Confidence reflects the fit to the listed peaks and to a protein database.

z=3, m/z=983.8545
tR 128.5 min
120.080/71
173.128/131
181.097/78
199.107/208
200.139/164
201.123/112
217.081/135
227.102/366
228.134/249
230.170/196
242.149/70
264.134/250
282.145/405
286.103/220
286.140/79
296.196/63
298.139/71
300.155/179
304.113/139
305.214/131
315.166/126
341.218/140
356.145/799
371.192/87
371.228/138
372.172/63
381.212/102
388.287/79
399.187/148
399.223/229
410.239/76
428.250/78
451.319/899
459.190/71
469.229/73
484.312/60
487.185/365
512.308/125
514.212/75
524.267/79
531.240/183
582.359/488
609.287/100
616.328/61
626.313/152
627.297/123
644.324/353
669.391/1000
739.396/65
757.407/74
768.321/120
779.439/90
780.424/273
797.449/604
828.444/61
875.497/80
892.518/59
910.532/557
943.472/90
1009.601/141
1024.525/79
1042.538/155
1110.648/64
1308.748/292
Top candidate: TDSINILADVLPEEMPTTVLQSMK[TMTpro]
ID confidence: 99%
Other possibilities: none in contention
Precursor error: +0.2 ppm
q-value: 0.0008
From protein: Striatin-interacting protein 1 (Strip1, Q8C079)
Taxon: Mus musculus
Explained peaks: 451.319 is y(1), 582.359 is y(2), 669.391 is y(3), 797.449 is y(4), 910.532 is y(5), 1009.601 is y(6), 1110.648 is y(7), 1308.748 is y(9), 217.081 is b(2), 304.113 is b(3), 531.240 is b(5), 644.324 is b(6), 757.407 is b(7), 828.444 is b(8), 943.472 is b(9), 1042.538 is b(10), 779.439 is y(4)-H2O, 780.424 is y(4)-NH3, 892.518 is y(5)-H2O, 286.103 is b(3)-H2O, 399.187 is b(4)-H2O, 514.212 is b(5)-NH3, 626.313 is b(6)-H2O, 627.297 is b(6)-NH3, 739.396 is b(7)-H2O, 1024.525 is b(10)-H2O, 616.328 is a(6), 173.128 is internal SI-CO, 181.097 is internal PT-H2O, 199.107 is internal PT, 200.139 is internal IN-CO, 201.123 is internal SI, 227.102 is internal PE, 228.134 is internal IN, 242.149 is internal LQ, 286.140 is internal ADV, 300.155 is internal LAD, 315.166 is internal SIN, 341.218 is internal INI, 356.145 is internal PEE, 399.223 is internal LADV, 428.250 is internal SINI, 459.190 is internal EMPT, 469.229 is internal LPEE, 487.185 is internal PEEM, 512.308 is internal PTTVL, 305.214 is tag ion

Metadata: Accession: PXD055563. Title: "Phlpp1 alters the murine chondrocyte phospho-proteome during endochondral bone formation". Material from Mus musculus was analysed. Experimental condition: material: chondrocytes; extract: total protein (unenriched); fraction: 03. Digest: trypsin. The data come from Orbitrap Fusion Lumos.